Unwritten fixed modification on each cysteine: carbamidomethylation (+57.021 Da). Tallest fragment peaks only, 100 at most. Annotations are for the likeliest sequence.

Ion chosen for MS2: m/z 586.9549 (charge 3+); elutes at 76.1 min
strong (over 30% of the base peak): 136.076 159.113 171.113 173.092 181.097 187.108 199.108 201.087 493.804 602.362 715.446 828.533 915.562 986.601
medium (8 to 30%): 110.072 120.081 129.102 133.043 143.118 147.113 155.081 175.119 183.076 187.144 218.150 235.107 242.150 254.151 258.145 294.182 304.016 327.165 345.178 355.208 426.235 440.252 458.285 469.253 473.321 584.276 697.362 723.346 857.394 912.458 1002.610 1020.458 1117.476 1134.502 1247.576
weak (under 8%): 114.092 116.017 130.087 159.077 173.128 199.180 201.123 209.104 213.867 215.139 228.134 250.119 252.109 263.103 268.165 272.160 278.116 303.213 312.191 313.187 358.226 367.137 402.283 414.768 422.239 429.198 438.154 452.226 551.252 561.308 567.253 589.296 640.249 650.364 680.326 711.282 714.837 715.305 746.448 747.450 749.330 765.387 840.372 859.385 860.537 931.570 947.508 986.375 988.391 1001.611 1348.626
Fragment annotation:
y1 +K: 147.113
y2 +A: 218.150
y3 +H: 355.208
y4 +N: 469.253
y5 +D: 584.276
y6 +I: 697.362
y7 +C: 857.394
y7^2: 429.198
y8 +Y: 1020.458
y9 +N: 1134.502
y10 +I: 1247.576
y11 +T: 1348.626
y12^2 +P: 723.346
b2 +EA: 201.087
y1-H2O: 129.102
y1-NH3: 130.087
y2-NH3: 201.123
y4-NH3: 452.226
y5-NH3: 567.253
y7-NH3: 840.372
y9-NH3: 1117.476
y12-NH3^2: 714.837
b2-H2O: 183.076
a2: 173.092
internal LPT-H2O: 294.182
internal LPT: 312.191
internal DNH: 367.137
internal PTIN: 426.235
internal PTINY: 589.296
internal PTINYC: 749.330
immonium H: 110.072
immonium C(cam): 133.043
immonium Y: 136.076
Matches: {"EALPTINYCIDNHAK": "99%"}
Calculated monoisotopic mass: 1757.8407 Da
Precursor mass error: +1.2 ppm
Matched intensity: 32%
Cleavages seen: 13 of 14
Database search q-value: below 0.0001
Taxon: Helicobacter cinaedi
Order not shown by the fragments: E1-A2
Probably mixed in: SVASIIEAVKR (2+), giving y1 175.119, b2 187.108, b3 258.145, y2 303.213, b4 345.178, y3 402.283, y4 473.321, y5 602.362, y6 715.446, y7 828.533, y8 915.562, y9 986.601

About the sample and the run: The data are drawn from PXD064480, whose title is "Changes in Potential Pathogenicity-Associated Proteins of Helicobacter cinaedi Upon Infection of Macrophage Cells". This one is from Helicobacter cinaedi CCUG 18818 = ATCC BAA-847. Conditions of this sample: strain: ATCC BAA-847. Proteins were cut into peptides with trypsin. The experiment used Q Exactive HF as its mass spectrometer.